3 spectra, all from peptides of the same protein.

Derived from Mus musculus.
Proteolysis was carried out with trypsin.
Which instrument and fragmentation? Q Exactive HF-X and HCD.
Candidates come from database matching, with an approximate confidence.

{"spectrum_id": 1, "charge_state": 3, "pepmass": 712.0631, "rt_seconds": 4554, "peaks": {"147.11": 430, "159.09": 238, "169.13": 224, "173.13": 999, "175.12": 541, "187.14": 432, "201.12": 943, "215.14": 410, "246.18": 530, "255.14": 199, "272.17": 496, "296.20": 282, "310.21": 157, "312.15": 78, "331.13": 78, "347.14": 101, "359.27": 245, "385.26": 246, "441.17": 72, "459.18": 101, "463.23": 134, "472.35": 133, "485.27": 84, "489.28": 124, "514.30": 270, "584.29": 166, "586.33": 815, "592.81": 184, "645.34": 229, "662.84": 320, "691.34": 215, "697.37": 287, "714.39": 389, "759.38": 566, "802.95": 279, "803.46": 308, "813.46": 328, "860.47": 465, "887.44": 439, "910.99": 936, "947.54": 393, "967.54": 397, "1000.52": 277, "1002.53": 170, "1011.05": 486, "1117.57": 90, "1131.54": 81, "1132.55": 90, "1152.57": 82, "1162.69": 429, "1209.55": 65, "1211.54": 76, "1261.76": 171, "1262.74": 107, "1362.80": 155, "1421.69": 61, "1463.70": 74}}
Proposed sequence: LSLTDNQTVSKEFQALIVK
Confidence: 0.99
Explained peaks: 147.11 (y1), 246.18 (y2), 359.27 (y3), 472.35 (y4), 1162.69 (y10), 1261.76 (y11), 1362.80 (y12), 802.95 (y14^2), 860.47 (y15^2), 910.99 (y16^2), 967.54 (y17^2), 1011.05 (y18^2), 201.12 (b2), 1002.53 (y18-NH3^2), 296.20 (b3-H2O), 173.13 (a2), 187.14 (int. LT-CO), 215.14 (int. LT), 331.13 (int. TDN), 459.18 (int. TDNQ), 803.46 (y14^2 13C)

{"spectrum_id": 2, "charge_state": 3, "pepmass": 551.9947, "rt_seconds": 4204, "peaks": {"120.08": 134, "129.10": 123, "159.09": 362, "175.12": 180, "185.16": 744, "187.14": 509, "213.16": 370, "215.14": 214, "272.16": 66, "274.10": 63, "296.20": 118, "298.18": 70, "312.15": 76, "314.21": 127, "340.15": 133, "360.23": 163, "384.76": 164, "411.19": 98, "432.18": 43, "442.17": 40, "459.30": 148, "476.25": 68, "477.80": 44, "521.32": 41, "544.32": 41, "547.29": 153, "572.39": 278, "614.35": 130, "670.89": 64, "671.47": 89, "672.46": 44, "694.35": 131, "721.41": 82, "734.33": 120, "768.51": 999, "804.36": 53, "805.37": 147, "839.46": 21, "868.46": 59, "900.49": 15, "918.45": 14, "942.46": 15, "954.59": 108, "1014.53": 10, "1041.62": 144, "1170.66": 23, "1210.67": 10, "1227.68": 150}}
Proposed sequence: VLTLGESWPVLVGKR
Confidence: 0.99
Explained peaks: 175.12 (y1), 360.23 (y3), 459.30 (y4), 572.39 (y5), 768.51 (y7), 384.76 (y7^2), 954.59 (y8), 477.80 (y8^2), 1041.62 (y9), 521.32 (y9^2), 1170.66 (y10), 1227.68 (y11), 614.35 (y11^2), 670.89 (y12^2), 721.41 (y13^2), 213.16 (b2), 314.21 (b3), 1210.67 (y11-NH3), 296.20 (b3-H2O), 868.46 (b8-H2O), 185.16 (a2), 187.14 (int. LT-CO), 215.14 (int. LT), 272.16 (int. TLG), 274.10 (int. GES), 159.09 (immonium W)

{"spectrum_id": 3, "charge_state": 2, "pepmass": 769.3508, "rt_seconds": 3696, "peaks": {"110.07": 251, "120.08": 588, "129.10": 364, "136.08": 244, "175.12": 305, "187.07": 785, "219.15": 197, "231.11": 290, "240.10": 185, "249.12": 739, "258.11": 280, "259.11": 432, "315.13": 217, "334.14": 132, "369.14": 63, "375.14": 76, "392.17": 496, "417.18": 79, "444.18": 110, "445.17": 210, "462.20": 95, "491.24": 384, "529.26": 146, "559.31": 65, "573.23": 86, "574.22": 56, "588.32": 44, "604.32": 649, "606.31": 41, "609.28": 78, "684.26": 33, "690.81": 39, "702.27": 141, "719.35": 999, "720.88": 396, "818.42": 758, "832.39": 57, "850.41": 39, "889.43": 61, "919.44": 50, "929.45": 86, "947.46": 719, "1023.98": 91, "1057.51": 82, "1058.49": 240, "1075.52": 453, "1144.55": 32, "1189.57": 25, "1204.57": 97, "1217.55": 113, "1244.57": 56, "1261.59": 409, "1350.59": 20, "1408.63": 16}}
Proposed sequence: EFGEQEVDLVNCR
Confidence: 0.99
Explained peaks: 175.12 (y1), 392.17 (y3), 491.24 (y4), 604.32 (y5), 719.35 (y6), 818.42 (y7), 947.46 (y8), 1075.52 (y9), 1204.57 (y10), 1261.59 (y11), 334.14 (b3), 375.14 (y3-NH3), 929.45 (y8-H2O), 1057.51 (y9-H2O), 1058.49 (y9-NH3), 529.26 (y9-H2O^2), 259.11 (b2-H2O), 445.17 (b4-H2O), 573.23 (b5-H2O), 574.22 (b5-NH3), 702.27 (b6-H2O), 249.12 (a2), 187.07 (int. GE), 240.10 (int. EQ-H2O), 258.11 (int. EQ), 315.13 (int. GEQ), 462.20 (int. FGEQ), 120.08 (immonium F)

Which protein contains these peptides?
Lysine-specific demethylase 3A (Kdm3a, Q6PCM1).

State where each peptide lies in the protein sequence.
VLTLGESWPVLVGKR (2-16), LSLTDNQTVSKEFQALIVK (158-176), EFGEQEVDLVNCR (998-1010).

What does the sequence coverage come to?
The coverage comes to 47 of 1323 residues, or 4%.